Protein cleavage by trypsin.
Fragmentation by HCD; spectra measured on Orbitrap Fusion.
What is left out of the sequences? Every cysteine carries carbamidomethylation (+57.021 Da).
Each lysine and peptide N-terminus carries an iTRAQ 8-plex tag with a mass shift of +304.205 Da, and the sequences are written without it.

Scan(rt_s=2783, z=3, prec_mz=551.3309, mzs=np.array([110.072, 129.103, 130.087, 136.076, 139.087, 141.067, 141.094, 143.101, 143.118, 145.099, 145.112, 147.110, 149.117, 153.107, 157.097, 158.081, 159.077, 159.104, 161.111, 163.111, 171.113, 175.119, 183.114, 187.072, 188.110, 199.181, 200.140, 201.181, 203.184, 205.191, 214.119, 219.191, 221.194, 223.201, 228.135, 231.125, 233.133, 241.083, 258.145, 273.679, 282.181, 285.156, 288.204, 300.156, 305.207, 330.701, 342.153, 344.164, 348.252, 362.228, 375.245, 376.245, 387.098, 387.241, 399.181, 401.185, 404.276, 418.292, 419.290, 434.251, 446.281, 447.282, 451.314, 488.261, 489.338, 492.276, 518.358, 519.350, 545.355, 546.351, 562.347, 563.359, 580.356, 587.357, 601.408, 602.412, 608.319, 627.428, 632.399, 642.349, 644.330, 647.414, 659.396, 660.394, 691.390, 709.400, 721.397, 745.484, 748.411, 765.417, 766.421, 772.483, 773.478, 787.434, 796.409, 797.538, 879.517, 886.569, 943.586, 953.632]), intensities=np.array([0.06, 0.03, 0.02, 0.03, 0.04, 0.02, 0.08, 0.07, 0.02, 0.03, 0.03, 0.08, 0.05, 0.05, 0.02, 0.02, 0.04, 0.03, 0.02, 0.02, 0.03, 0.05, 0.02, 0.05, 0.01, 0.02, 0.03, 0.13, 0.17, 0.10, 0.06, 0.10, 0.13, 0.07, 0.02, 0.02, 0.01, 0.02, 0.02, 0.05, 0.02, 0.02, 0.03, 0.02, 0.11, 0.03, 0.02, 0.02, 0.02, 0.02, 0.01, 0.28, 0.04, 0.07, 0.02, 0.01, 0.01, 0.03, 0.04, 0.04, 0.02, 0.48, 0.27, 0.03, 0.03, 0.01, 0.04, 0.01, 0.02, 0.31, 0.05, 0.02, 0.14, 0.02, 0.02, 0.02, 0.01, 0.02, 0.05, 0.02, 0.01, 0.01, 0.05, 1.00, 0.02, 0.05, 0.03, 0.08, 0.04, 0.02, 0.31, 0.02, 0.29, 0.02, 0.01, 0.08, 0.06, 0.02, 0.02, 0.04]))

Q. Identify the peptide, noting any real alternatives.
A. AAVNLLGEEK, 99%

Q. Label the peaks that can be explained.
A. 660.394: b4, 447.282: b2, 546.351: b3, 766.421: y4, 773.478: b5, 376.245: b1, 451.314: y1, 580.356: y2, 745.484: a5, 879.517: y5, 214.119: internal VN, 562.347: y2-H2O, 709.400: y3, 632.399: a4, 187.072: internal GE, 518.358: a3, 419.290: a2, 159.077: internal GE-CO, 748.411: y4-H2O, 171.113: internal AV, 200.140: internal NL-CO, 285.156: internal AVN, 228.135: internal NL, 691.390: y3-H2O, 143.118: internal AV-CO, 300.156: internal LGE, 348.252: a1, 943.586: b7, 886.569: b6

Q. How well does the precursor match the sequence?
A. A theoretical m/z of 551.3328 puts the error at -3.5 ppm.

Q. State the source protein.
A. Receptor expression-enhancing protein (A0A4X1U2A9), residues 177 to 186; it is shared, with other genes numbering 2.